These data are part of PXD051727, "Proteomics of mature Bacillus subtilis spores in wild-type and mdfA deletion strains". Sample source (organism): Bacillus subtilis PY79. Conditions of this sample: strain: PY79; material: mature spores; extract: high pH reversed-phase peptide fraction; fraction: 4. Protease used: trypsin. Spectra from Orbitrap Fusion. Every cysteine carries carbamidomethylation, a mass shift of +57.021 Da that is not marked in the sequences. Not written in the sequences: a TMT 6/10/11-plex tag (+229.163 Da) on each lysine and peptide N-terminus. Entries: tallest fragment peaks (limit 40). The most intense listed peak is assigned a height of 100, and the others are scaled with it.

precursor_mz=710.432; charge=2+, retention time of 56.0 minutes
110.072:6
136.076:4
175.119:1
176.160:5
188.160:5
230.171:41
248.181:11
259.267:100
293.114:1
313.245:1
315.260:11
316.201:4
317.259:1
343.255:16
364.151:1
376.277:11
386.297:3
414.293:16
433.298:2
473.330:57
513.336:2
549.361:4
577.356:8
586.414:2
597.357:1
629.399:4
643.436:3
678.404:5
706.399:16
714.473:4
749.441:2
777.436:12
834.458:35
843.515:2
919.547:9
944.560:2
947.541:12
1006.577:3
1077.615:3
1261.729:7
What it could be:
* LAYEAGIPK	secure
Theoretical neutral mass: 1418.8539 Da | Matched intensity: 65% | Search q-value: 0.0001 | Protein: Succinate-semialdehyde dehydrogenase [NADP(+)] (gabD, P94428) | Protein positions: 172-180 | Taxon: Bacillus subtilis | Observed mass: 1418.849 Da | Order not fixed by the main ion series: none
What each peak is: [(136.08, "immonium Y"), (230.17, "cleaved tag"), (293.11, "int(YE)"), (315.26, "a1"), (343.26, "b1"), (364.15, "int(AYE)"), (376.28, "y1"), (386.30, "a2"), (414.29, "b2"), (473.33, "y2"), (549.36, "a3"), (577.36, "b3"), (586.41, "y3"), (643.44, "y4"), (678.40, "a4"), (706.40, "b4"), (714.47, "y5"), (749.44, "a5"), (777.44, "b5"), (834.46, "b6"), (843.52, "y6"), (919.55, "a7"), (947.54, "b7"), (1006.58, "y7"), (1077.62, "y8")]